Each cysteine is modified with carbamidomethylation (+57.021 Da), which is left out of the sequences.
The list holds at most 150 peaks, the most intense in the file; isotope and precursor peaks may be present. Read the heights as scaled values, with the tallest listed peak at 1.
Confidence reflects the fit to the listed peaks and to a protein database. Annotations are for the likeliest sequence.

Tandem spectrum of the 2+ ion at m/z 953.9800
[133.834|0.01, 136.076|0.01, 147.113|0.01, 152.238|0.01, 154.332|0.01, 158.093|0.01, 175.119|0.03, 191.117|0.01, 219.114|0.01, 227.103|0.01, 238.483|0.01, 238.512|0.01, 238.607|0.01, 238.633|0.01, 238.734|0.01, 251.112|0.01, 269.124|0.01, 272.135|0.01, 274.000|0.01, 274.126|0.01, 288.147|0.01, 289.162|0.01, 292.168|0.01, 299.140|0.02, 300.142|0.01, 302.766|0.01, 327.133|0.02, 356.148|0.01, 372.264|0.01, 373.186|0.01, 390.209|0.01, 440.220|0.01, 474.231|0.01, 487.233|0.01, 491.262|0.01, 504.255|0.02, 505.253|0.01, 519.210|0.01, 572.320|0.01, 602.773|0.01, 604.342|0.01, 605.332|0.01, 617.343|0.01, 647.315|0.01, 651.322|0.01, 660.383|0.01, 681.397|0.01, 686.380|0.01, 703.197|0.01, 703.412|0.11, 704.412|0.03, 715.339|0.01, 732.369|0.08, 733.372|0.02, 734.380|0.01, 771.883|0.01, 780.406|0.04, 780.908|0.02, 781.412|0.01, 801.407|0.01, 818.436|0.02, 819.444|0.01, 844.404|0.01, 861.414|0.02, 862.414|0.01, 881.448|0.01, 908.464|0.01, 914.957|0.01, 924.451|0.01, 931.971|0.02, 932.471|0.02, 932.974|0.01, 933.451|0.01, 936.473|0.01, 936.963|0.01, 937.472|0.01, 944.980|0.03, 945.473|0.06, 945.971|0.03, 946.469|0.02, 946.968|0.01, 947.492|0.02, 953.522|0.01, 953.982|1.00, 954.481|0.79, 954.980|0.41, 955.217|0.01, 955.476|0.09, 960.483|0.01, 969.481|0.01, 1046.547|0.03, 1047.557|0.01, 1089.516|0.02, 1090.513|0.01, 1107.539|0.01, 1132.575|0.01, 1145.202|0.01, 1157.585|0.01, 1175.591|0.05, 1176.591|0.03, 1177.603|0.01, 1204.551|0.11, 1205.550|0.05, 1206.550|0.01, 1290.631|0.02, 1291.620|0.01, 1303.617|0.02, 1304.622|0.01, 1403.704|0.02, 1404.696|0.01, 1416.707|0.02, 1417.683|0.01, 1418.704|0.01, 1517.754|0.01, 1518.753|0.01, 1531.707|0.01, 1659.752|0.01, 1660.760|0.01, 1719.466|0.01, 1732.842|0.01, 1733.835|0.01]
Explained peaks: 175.119 y1, 289.162 y2, 390.209 y3, 491.262 y4, 604.342 y5, 703.412 y6, 818.436 y7, 947.492 y8, 1046.547 y9, 1175.591 y10, 1290.631 y11, 1403.704 y12, 780.406 y13++, 219.114 b2, 504.255 b4, 617.343 b5, 732.369 b6, 861.414 b7, 960.483 b8, 1089.516 b9, 1204.551 b10, 602.773 b10++, 1303.617 b11, 1416.707 b12, 1517.754 b13, 1732.842 b15, 158.093 y1-NH3, 272.135 y2-NH3, 373.186 y3-NH3, 474.231 y4-NH3, 686.380 y6-NH3, 801.407 y7-NH3, 1157.585 y10-H2O, 771.883 y13-NH3++, 487.233 b4-NH3, 715.339 b6-NH3, 191.117 a2, 944.980 prec-H2O++, 945.473 prec-NH3++, 953.982 prec++, 704.412 y6 isotope, 733.372 b6 isotope, 734.380 b6 2nd isotope, 780.908 y13++ isotope, 781.412 y13++ 2nd isotope, 819.444 y7 isotope, 862.414 b7 isotope, 945.971 prec-NH3++ isotope, 946.469 prec-NH3++ 2nd isotope, 946.968 prec-NH3++ 3rd isotope, 954.481 prec++ isotope, 954.980 prec++ 2nd isotope, 955.476 prec++ 3rd isotope, 1047.557 y9 isotope, 1090.513 b9 isotope, 1176.591 y10 isotope, 1177.603 y10 2nd isotope, 1205.550 b10 isotope, 1206.550 b10 2nd isotope, 1304.622 b11 isotope, 1404.696 y12 isotope, 1518.753 b13 isotope, 1733.835 b15 isotope
Sequences that fit:
1) FAERLDEVEDVLTTNR (confidence 99%)
Modified residues: none | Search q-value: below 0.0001 | Measured neutral mass: 1905.945 Da

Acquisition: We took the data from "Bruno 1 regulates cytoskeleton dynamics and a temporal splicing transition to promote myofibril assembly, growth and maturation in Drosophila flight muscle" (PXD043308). The sample analysed here came from Drosophila melanogaster. Dissected flight muscle (30 flies per sample) processed with iST kit (trypsin); peptides separated on 25 cm C18 nanoLC column, 100 min gradient; Q Exactive HF, data-dependent top-10 acquisition, label-free. Experimental condition: material: flight muscle. Cleavage enzyme: trypsin. Run on Q Exactive HF, fragmented with HCD.